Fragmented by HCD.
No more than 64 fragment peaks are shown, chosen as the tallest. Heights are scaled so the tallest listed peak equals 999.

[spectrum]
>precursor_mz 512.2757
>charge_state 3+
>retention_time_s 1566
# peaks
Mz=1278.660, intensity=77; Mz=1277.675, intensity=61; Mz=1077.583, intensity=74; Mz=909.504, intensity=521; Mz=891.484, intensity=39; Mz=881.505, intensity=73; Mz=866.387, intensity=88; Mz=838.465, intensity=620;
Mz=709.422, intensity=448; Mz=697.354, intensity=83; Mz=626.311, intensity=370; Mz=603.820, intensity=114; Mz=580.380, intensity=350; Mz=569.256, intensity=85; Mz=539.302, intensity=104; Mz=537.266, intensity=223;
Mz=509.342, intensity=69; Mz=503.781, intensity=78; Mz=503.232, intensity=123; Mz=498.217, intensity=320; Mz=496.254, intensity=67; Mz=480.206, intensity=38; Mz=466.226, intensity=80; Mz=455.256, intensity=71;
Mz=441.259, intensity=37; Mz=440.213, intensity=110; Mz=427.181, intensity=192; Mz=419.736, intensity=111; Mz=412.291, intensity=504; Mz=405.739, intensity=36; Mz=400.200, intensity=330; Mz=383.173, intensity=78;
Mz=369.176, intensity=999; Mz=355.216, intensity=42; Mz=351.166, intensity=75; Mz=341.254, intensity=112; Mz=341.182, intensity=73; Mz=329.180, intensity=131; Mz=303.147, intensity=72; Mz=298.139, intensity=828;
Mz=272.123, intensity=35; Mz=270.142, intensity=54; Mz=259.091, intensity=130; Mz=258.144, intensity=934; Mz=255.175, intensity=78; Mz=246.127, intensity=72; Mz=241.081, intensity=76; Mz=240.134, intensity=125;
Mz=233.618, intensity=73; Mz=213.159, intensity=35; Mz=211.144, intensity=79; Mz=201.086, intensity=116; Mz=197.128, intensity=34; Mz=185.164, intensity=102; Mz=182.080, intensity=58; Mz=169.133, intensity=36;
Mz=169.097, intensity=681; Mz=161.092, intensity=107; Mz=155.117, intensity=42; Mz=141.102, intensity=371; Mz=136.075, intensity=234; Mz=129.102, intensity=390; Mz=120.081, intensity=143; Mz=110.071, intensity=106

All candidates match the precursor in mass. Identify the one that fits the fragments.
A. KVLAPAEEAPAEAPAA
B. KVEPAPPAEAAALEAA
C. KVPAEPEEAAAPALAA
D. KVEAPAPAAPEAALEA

Best fit: A
Matched fragment ions of the b and y series: 21 for A, 1 for B, 1 for C and 0 for D.

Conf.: 0.99
Fragment annotation: 141.10 is AP-CO internal; 161.09 is y2; 169.10 is AP internal; 185.16 is VL-CO internal; 201.09 is AE internal; 211.14 is b2-NH3; 213.16 is VL internal; 240.13 is y3-H2O; 241.08 is EE-H2O internal; 255.18 is b5^2+; 258.14 is y3; 259.09 is EE internal; 272.12 is AEA internal; 298.14 is PAE internal; 329.18 is y4; 341.25 is b3; 355.22 is b7^2+; 369.18 is APAE internal; 412.29 is b4; 419.74 is b8^2+; 427.18 is PAEE internal; 440.21 is y5-H2O; 455.26 is b9^2+; 466.23 is PAEAP internal; 498.22 is PAEEA internal; 503.78 is b10^2+; 509.34 is b5; 537.27 is PAEAPA internal; 539.30 is b11^2+; 580.38 is b6; 603.82 is b12^2+; 626.31 is y7; 697.35 is y8; 709.42 is b7; 838.47 is b8; 881.51 is a9; 891.48 is b9-H2O; 909.50 is b9; 1077.58 is b11; 1277.68 is b13